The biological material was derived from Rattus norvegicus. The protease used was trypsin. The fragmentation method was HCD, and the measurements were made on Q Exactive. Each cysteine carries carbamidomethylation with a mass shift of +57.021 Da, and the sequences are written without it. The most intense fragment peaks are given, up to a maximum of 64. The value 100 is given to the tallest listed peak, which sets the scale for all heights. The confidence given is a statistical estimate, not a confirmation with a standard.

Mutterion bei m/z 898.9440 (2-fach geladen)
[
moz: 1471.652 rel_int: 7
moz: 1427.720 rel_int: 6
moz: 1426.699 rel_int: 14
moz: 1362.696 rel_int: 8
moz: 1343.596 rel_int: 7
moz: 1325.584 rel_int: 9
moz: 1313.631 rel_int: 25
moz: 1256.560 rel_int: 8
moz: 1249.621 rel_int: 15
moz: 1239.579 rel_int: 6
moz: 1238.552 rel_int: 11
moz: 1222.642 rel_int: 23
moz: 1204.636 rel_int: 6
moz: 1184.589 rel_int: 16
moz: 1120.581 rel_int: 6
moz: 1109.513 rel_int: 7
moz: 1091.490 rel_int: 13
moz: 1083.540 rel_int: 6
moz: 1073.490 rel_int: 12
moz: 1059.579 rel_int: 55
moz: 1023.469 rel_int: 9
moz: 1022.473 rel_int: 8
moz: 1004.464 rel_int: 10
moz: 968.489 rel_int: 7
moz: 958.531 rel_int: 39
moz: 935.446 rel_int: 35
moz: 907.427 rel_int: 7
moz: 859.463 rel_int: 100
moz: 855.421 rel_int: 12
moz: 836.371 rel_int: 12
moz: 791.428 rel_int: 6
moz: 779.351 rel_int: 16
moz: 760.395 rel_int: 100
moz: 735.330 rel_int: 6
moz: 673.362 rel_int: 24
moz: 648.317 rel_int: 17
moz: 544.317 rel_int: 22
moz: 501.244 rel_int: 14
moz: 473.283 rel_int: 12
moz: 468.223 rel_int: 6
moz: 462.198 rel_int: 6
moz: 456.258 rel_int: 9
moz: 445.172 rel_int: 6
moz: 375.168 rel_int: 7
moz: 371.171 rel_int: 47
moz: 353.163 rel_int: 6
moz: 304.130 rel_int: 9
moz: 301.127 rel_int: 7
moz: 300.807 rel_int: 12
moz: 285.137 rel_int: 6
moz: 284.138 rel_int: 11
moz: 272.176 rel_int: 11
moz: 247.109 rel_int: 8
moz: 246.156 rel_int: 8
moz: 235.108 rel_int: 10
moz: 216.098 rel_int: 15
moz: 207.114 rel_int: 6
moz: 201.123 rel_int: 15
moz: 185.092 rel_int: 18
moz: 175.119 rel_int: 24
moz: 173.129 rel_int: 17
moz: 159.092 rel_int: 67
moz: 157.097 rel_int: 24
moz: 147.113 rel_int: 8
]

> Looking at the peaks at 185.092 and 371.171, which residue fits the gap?
Here the gap is 186.079, a match for tryptophan (W) with its residue mass of 186.079.

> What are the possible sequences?
SPWIETDLGYDM(+15.99)LIK
How sure: 99%

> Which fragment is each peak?
147.113 = y1, 855.421 = y7, 1083.540 = y9, 1184.589 = y10, 1313.631 = y11, 185.092 = b2, 371.171 = b3, 791.428 = y7-CH4SO, 648.317 = y11-H2O(2+), 353.163 = b3-H2O, 157.097 = a2, 159.092 = imm W

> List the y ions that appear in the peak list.
y1, y7, y9, y10 and y11.

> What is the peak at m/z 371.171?
m/z 371.171 is labelled b3, which refers to the first 3 residues (SPW), charge 1+.

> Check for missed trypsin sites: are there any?
Missed cleavages: none.